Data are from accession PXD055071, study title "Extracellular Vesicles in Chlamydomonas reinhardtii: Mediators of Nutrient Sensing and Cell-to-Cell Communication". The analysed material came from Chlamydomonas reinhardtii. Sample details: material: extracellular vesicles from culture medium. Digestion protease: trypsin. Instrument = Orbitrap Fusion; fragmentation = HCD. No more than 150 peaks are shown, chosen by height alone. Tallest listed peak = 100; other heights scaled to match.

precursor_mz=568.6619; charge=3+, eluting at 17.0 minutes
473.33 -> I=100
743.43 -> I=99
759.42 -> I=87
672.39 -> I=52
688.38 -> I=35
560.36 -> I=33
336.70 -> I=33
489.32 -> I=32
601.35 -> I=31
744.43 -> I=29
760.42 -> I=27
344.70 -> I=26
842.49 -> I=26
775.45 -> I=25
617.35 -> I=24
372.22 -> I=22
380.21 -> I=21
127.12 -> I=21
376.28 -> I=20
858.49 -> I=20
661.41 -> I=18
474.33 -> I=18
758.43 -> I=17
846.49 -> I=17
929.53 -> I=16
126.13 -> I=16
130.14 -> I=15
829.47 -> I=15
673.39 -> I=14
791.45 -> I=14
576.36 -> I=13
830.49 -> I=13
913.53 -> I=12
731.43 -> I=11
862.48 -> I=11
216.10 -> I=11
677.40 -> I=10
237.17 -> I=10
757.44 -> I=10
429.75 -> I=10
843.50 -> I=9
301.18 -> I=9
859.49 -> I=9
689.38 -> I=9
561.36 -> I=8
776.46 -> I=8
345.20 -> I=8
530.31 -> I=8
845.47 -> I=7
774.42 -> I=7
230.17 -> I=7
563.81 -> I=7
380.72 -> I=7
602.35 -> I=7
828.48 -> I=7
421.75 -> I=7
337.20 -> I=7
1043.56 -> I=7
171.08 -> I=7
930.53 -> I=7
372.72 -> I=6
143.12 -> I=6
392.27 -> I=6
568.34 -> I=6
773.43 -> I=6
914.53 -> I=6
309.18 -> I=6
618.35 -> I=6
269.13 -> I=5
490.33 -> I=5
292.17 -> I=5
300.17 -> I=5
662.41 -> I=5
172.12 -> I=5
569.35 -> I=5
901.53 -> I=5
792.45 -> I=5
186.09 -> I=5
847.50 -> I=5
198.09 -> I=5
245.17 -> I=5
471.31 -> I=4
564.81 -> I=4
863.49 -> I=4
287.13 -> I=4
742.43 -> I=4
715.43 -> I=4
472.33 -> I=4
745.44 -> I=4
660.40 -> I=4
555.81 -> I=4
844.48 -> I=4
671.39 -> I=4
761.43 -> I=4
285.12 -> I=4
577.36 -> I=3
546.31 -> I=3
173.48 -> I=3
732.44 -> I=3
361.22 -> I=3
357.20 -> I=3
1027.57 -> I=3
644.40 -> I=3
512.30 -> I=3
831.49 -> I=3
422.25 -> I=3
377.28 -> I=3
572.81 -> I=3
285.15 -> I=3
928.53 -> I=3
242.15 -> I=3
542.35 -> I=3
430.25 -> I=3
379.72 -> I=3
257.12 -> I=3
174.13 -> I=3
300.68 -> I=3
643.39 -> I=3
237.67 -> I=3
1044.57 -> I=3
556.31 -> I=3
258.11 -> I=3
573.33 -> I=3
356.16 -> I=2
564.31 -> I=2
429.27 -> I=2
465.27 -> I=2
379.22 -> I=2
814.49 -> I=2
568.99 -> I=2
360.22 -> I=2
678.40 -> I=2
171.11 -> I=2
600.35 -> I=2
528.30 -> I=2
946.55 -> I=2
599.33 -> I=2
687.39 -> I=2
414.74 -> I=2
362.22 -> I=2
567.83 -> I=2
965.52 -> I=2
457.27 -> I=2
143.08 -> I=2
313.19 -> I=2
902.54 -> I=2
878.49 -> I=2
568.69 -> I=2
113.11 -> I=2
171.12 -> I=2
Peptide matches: unassigned
Precursor neutral mass: 1702.964 Da